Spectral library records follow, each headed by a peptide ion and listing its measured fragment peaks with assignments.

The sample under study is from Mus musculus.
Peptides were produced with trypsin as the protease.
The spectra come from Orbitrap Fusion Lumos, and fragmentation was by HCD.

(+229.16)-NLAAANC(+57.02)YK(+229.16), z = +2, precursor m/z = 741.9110
- 133.0429: 3 Imm-C(cam)
- 173.0555: 7
- 173.1496: 7
- 176.1597: 5
- 178.2014: 35
- 186.1529: 6
- 188.1596: 6
- 201.1234: 4
- 230.1702: 100 whole tag
- 247.1967: 4
- 273.2124: 3
- 313.2441: 3
- 316.2184: 18 a1
- 344.2134: 79 b1
- 345.1977: 5
- 376.2760: 42 y1
- 429.3026: 34 a2
- 457.2976: 54 b2
- 473.3293: 3
- 475.3436: 4
- 500.3398: 11 a3
- 511.3084: 3 b3-17
- 528.3348: 66 b3
- 539.3393: 26 y2
- 571.3770: 8 a4
- 599.3719: 54 b4
- 642.4139: 4 a5
- 652.3884: 4
- 670.4090: 31 b5
- 699.3702: 28 y3
- 726.3235: 5
- 733.3979: 29 precursor-17(2+)
- 756.4543: 3 a6
- 779.3585: 3
- 784.4517: 24 b6
- 796.3858: 6 y4-17
- 797.3621: 3
- 801.4786: 4
- 803.4835: 3
- 813.4127: 43 y4
- 853.4737: 4
- 884.4496: 53 y5
- 916.4873: 10 a7
- 944.4817: 18 b7
- 953.4778: 5
- 955.4867: 53 y6
- 1016.5352: 3
- 1026.5240: 50 y7
- 1036.5055: 3
- 1062.5225: 4
- 1079.5515: 6 a8
- 1082.5206: 6
- 1107.5464: 8 b8
- 1125.5557: 7
- 1139.6082: 26 y8
- 1149.5955: 4
- 1219.5929: 3
- 1236.6240: 4
- 1253.6522: 19
- 1307.6624: 10
- 1310.6696: 12
- 1324.6880: 48
- 1327.6980: 37
- 1328.6952: 49
How sure: high, 99%

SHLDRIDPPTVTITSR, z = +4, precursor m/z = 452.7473
- 136.0757: 7
- 158.0924: 10 y1-17
- 167.0928: 4
- 169.1336: 4
- 175.1189: 22 y1
- 178.2045: 4
- 179.0927: 3
- 181.0971: 4
- 187.1441: 25 int(TI-28)
- 189.0869: 4 int(TS)
- 195.0877: 4
- 197.1034: 8 a2
- 208.0717: 9
- 215.1390: 6 int(TI)
- 225.0983: 44 b2
- 230.1702: 7
- 234.0649: 7
- 245.1244: 10 y2-17
- 262.1512: 12 y2
- 278.1501: 15 int(PPT-18)
- 286.7022: 3
- 296.1605: 6 int(PPT)
- 305.1591: 5 b5(2+)
- 319.1726: 5
- 328.1618: 3
- 338.1825: 8 b3
- 345.1881: 4 y3-18
- 346.1722: 10 y3-17
- 363.1989: 66 y3
- 375.6986: 14
- 376.2760: 17
- 385.2195: 11 int(LDR)
- 400.2759: 7
- 410.2092: 8 b7-18(2+)
- 419.2146: 43 b7(2+)
- 424.2250: 4
- 467.7409: 29 b8(2+)
- 475.3442: 5
- 476.2829: 36 y4
- 490.3188: 6
- 500.2467: 15 int(DRID)
- 516.2676: 4 b9(2+)
- 533.3042: 5
- 541.3459: 3
- 557.7856: 5 b10-18(2+)
- 559.3200: 5 y5-18
- 572.3970: 13
- 577.3304: 47 y5
- 609.3104: 9 b5
- 613.3303: 51
- 676.3976: 5 y6
- 694.3995: 4
- 710.3829: 8
- 750.3889: 6
- 765.4361: 8
- 773.3969: 4
- 777.3881: 4
- 819.4105: 7 b7-18
- 820.3966: 6 b7-17
- 837.4207: 100 b7
- 890.4734: 8
- 908.4835: 3
- 934.4728: 15 b8
- 1114.5625: 8 b10-18
How sure: high, 99%